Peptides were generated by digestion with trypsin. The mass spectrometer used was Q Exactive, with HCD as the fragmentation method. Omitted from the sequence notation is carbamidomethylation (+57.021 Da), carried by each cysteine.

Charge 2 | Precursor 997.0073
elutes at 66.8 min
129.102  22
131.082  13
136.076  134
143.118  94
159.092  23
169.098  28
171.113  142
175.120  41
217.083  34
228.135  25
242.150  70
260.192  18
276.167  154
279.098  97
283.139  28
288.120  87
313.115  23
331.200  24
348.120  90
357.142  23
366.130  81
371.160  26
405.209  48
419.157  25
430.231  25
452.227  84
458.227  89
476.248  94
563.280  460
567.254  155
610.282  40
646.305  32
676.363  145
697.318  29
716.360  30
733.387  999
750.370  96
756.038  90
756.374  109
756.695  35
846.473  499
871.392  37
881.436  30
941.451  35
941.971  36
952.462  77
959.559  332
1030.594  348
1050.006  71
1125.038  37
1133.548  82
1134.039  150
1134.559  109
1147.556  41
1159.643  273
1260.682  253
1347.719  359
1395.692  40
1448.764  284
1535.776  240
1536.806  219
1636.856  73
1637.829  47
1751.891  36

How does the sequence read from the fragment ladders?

Neutral mass 1992.000 Da (precursor m/z 997.0073, 2+).

y ladder (C-terminus first), start = water + proton (19.018):
y1 175.120: +156.102 = R
y2 276.167: +101.047 = T
y3 405.209: +129.042 = E
y4 476.248: +71.039 = A
y5 563.280: +87.032 = S
y6 676.363: +113.083 = L/I
y7 733.387: +57.024 = G
y8 846.473: +113.086 = L/I
y9 959.559: +113.086 = L/I
y10 1030.594: +71.035 = A
y11 1159.643: +129.049 = E
y12 1260.682: +101.039 = T
y13 1347.719: +87.037 = S
y14 1448.764: +101.045 = T
y15 1535.776: +87.012 = S
Beyond the last y ion, up to the whole peptide (MH+): 457.23 = residues left unassigned

In the b series, reading runs from the N-terminus and begins at a proton (1.007):
b2 171.113: +170.106 = a gap that could be A + V, or G + L/I
b3 242.150: +71.037 = A
b5 458.227: +216.077 = a gap that could be D + T, or E + S
b7 646.305: +188.078 = a gap that could be G + M, or S + T
b? 1147.556: +501.251 = residues left unassigned

What the steps support is [170.106 Da]A[216.077 Da]STSTEALLGLSAETR; they leave the rest open. L is written for L/I.

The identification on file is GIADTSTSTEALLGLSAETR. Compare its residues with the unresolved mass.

GI accounts for the 170.106 gap (calc. 170.106).
DT accounts for the 216.077 gap (calc. 216.075).
The peptide's calculated mass is 1992.001 Da.

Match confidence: 99%
Peak assignments:
  175.120 y(1)
  276.167 y(2)
  405.209 y(3)
  476.248 y(4)
  563.280 y(5)
  676.363 y(6)
  733.387 y(7)
  846.473 y(8)
  959.559 y(9)
  1030.594 y(10)
  1159.643 y(11)
  1260.682 y(12)
  1347.719 y(13)
  1448.764 y(14)
  1535.776 y(15)
  1636.856 y(16)
  1751.891 y(17)
  171.113 b(2)
  242.150 b(3)
  458.227 b(5)
  646.305 b(7)
  1147.556 b(12)
  716.360 y(7)-17
  143.118 a(2)
  430.231 a(5)
  217.083 DT internal
  288.120 ADT internal